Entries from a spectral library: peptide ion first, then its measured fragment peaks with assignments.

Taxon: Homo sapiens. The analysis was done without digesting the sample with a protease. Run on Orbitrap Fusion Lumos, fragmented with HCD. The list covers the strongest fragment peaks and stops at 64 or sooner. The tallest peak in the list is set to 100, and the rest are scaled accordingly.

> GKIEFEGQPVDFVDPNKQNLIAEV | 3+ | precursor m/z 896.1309
(120.081,38) = imm(F)
(129.102,27)
(136.076,15)
(155.081,15)
(169.133,17)
(173.092,40) = internal AE-CO
(178.212,25)
(178.222,18)
(183.112,22)
(185.128,14) = internal IA
(186.123,15) = b2
(201.087,77) = internal AE
(212.103,19) = internal PN
(229.118,100) = y2-H2O
(247.128,16) = y2
(312.155,33) = internal PVD
(318.167,21) = y3
(340.197,11) = internal PNK
(428.250,25) = b4
(493.748,10) = b9++
(520.276,13)
(575.319,26) = b5
(582.300,14) = internal PNKQN
(585.323,78)
(607.304,13)
(619.292,13)
(673.320,30) = internal PVDFVD
(684.395,20)
(695.383,22) = internal PNKQNL
(697.326,14)
(705.355,13)
(715.360,27) = b13-NH3++
(744.852,10)
(808.469,18)
(810.411,27)
(872.427,13)
(879.503,19)
(889.441,95) = b8
(923.489,18)
(941.485,12)
(1005.487,14)
(1014.500,18)
(1015.007,45) = b18++
(1038.503,12)
(1046.515,10)
(1057.547,11)
(1058.513,18)
(1063.527,12)
(1066.495,10)
(1072.031,61) = b19++
(1085.559,19) = b10
(1114.569,12)
(1115.573,18)
(1120.046,13) = b20-NH3++
(1125.622,18) = y10
(1128.566,35) = b20++
(1185.101,13) = b21++
(1186.123,10)
(1200.585,35) = b11
(1347.653,20) = b12
(1405.554,11)
(1446.732,17) = b13
(1448.734,12)
(1561.749,31) = b14
Probability correct: 99%

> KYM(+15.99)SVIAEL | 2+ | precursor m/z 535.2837
(120.058,7)
(120.081,7)
(123.117,3)
(129.102,7)
(132.102,50) = y1
(133.086,4)
(136.076,5) = imm(Y)
(166.159,5)
(173.092,10) = internal AE-CO
(185.129,4) = internal IA
(197.128,14)
(201.087,31) = internal AE
(223.108,4)
(243.134,57) = y2-H2O
(245.186,5)
(261.144,6) = y2
(281.051,7)
(299.062,18)
(299.156,6)
(313.155,4) = b5++
(314.170,7) = y3-H2O
(332.181,5) = y3
(334.143,3) = internal M(+15.99)SV
(334.727,10)
(359.029,3)
(366.761,5)
(369.696,3) = b6++
(415.036,7)
(428.761,8)
(439.200,4) = b3
(447.227,5) = internal M(+15.99)SVI
(479.197,3)
(497.777,4)
(503.107,4)
(517.356,100)
(561.304,3) = b5-CH4SO
(586.295,13)
(597.309,7) = a5
(607.290,10) = b5-H2O
(625.301,36) = b5
(674.389,9) = b6-CH4SO
(677.345,4)
(678.332,4)
(696.342,5)
(699.379,11)
(710.392,10) = a6
(720.376,11) = b6-H2O
(738.386,50) = b6
(745.426,15) = b7-CH4SO
(781.428,5) = a7
(789.428,3)
(790.431,6)
(791.416,11) = b7-H2O
(799.443,4)
(809.423,52) = b7
(825.380,5)
(827.438,27)
(850.543,4)
(856.456,3)
(868.552,27)
(874.467,13) = b8-CH4SO
(910.469,4) = a8
(920.455,7) = b8-H2O
(938.465,36) = b8
Probability correct: 99%